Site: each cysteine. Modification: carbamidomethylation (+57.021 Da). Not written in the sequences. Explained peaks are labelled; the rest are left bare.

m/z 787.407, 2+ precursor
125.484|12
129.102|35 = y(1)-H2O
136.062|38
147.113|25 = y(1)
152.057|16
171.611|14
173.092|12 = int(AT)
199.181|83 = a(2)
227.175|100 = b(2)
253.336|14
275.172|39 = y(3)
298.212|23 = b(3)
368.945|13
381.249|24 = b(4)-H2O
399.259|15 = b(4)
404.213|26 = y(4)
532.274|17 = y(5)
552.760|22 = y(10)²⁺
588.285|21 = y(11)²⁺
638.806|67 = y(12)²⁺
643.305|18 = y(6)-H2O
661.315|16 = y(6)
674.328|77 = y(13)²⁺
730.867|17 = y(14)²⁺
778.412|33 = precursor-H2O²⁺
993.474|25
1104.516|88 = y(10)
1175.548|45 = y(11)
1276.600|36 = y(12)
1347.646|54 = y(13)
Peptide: LLATAGEEKEQEGAK
Estimated probability: 0.99
Calculated mass: 1572.7995 Da
Matched intensity: 87%
Cleavages seen: 10 of 14
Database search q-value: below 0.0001
Species: Staphylococcus aureus
Precursor neutral mass: 1572.799 Da
Stretches of unproven order: G6-K9, G13-A14

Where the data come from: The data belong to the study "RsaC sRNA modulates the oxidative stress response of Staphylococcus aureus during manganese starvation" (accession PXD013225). The sample comes from Staphylococcus aureus. Sample details: material: cytoplasmic proteins; method: label-free nanoLC-MS/MS. Proteins were digested with trypsin.